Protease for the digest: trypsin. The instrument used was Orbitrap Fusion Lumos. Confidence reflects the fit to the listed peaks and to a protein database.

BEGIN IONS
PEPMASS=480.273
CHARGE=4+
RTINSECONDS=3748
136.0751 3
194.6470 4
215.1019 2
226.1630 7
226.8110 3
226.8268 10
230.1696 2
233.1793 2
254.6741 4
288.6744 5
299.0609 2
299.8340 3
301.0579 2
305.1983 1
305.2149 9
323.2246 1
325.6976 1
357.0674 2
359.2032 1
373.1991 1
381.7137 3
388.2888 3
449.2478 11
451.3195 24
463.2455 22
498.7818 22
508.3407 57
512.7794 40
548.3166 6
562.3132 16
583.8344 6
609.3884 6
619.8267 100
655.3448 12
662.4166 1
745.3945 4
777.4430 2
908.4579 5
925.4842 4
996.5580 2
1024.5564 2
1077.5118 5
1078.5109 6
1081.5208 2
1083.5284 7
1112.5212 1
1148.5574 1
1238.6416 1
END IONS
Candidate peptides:
- (tmtpro)-RDWYVVDATGK(tmtpro) (99%)
Modified residues: a TMTpro tag on the N-terminus and a TMTpro tag on K11
Molecular formula: C75[13C]14H138N18[15N]4O24
Theoretical neutral mass: 1917.0605 Da
Measured neutral mass: 1917.063 Da
Annotated peaks: y1 +K(tmtpro) 451.3195, y1++ 226.1630, y2 +G 508.3407, y2++ 254.6741, y3 +T 609.3884, y3++ 305.1983, b2++ +(tmtpro)-RD 288.6744, b3++ +W 381.7137, b4 +Y 925.4842, b4++ 463.2455, b5 +V 1024.5564, b5++ 512.7794, b6++ +V 562.3132, b7 +D 1238.6416, b7++ 619.8267, b8++ +A 655.3448, y4-H2O 662.4166, y5-H2O 777.4430, b3-NH3 745.3945, b3-NH3++ 373.1991, b4-NH3 908.4579, a5 996.5580, int VD 215.1019, immonium Y 136.0751, whole tag 305.2149